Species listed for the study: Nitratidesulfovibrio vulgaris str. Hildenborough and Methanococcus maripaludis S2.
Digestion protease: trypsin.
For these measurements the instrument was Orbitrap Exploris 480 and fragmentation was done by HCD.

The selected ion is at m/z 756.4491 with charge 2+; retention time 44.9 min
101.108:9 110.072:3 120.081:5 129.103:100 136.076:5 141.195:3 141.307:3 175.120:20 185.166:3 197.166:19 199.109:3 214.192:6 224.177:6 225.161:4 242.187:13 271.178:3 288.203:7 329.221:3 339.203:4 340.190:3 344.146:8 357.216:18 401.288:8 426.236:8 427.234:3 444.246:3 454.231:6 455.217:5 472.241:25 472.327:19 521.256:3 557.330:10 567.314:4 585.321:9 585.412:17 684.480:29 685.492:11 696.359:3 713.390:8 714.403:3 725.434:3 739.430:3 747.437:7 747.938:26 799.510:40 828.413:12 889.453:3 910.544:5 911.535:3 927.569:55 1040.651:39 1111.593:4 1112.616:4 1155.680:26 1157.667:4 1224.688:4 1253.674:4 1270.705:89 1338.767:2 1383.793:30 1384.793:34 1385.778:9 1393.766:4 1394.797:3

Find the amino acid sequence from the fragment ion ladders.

The neutral mass is 1510.884 Da for the 2+ precursor at m/z 756.4491.

Stepping through the y ions from the C-terminus, beginning from water plus a proton (19.018):
y1 175.120: +156.102 = R
y2 288.203: +113.083 = L/I
y3 401.288: +113.085 = L/I
y4 472.327: +71.039 = A
y5 585.412: +113.085 = L/I
y6 684.480: +99.068 = V
y7 799.510: +115.030 = D
y8 927.569: +128.059 = Q
y9 1040.651: +113.082 = L/I
y10 1155.680: +115.029 = D
y11 1270.705: +115.025 = D
y12 1383.793: +113.088 = L/I
Between the last y ion and the whole peptide (MH+): 128.10 = K

Start at 1.007 (a proton) and follow the b series from the N-terminus:
b2 242.187: +241.180 = possibly K + L/I
b3 357.216: +115.029 = D
b4 472.241: +115.025 = D
b5 585.321: +113.080 = L/I
b6 713.390: +128.069 = Q
b7 828.413: +115.023 = D
b ion 1111.593: +283.180 = a stretch that the mass alone does not identify
b ion 1224.688: +113.095 = L/I
MH+ - H2O - last b ion: 269.19 = possibly L/I + R

Result: KIDDLQDVIALLR, 1510.872 Da (calculated). The mass differences alone cannot distinguish L from I.

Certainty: secure, 99%
Interpreted peaks: 175.120 -> y1, 288.203 -> y2, 401.288 -> y3, 472.327 -> y4, 585.412 -> y5, 684.480 -> y6, 799.510 -> y7, 927.569 -> y8, 1040.651 -> y9, 1155.680 -> y10, 1270.705 -> y11, 1383.793 -> y12, 242.187 -> b2, 357.216 -> b3, 472.241 -> b4, 585.321 -> b5, 713.390 -> b6, 828.413 -> b7, 1111.593 -> b10, 1224.688 -> b11, 271.178 -> y2-NH3, 910.544 -> y8-NH3, 1253.674 -> y11-NH3, 224.177 -> b2-H2O, 225.161 -> b2-NH3, 339.203 -> b3-H2O, 340.190 -> b3-NH3, 454.231 -> b4-H2O, 455.217 -> b4-NH3, 567.314 -> b5-H2O, 696.359 -> b6-NH3, 101.108 -> a1, 214.192 -> a2, 329.221 -> a3, 444.246 -> a4, 557.330 -> a5, 747.437 -> parent-H2O(2+), 747.938 -> parent-NH3(2+), 344.146 -> internal IDD, 1384.793 -> y12 13C